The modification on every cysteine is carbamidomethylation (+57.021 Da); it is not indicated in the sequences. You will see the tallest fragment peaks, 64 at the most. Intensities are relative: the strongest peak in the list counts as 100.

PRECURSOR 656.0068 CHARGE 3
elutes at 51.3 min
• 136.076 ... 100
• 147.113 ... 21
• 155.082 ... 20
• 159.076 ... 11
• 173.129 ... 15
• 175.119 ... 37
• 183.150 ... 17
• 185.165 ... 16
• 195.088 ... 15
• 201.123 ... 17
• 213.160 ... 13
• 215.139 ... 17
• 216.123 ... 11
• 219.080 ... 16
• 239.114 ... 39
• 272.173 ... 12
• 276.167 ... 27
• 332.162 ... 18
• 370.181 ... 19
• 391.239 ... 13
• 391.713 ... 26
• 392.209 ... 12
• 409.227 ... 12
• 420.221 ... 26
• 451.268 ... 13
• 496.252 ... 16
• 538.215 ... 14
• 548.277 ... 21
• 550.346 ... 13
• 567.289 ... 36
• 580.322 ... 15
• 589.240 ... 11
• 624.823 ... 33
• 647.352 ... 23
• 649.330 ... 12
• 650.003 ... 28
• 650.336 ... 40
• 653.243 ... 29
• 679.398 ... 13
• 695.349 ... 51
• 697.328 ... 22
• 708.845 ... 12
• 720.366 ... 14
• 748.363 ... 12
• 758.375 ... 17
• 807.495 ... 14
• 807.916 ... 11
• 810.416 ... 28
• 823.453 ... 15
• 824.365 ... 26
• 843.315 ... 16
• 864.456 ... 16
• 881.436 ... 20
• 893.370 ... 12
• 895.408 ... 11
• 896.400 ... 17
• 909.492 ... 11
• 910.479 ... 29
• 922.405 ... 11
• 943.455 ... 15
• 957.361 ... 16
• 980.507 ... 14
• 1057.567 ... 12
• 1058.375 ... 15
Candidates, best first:
* HTLVVYDDLSKQASAYR, very strong, 99%
PTMs: none
Molecular formula: C87H136N24O28
Calculated monoisotopic mass: 1964.9956 Da
Error: +1.5 ppm
Explained intensity: 46%
Bonds covered: 11 of 16
Taxon: Ectocarpus siliculosus
Neutral mass: 1964.999 Da
Order not fixed by the main ion series: H1-T2, Y6-D8, S14-Y16
Annotated peaks: 175.119: y1, 496.252: y4, 567.289: y5, 695.349: y6, 823.453: y7, 910.479: y8, 708.845: y12^2, 758.375: y13^2, 807.916: y14^2, 864.456: y15^2, 239.114: b2, 451.268: b4, 943.455: b8, 810.416: b7-H2O, 650.003: precursor-H2O^3, 650.336: precursor-NH3^3, 159.076: internal AS, 173.129: internal LS-CO, 185.165: internal LV-CO, 201.123: internal LS, 213.160: internal LV, 215.139: internal TL, 136.076: Y immonium

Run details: Taxonomy: Ectocarpus siliculosus. Sample conditions: strain: Ec32; material: histones from isolated nuclei; extract: acid-extracted histones, SDS-PAGE gel band, protease digest. The digesting enzyme was trypsin. How were the spectra acquired? On Q Exactive HF-X, using HCD.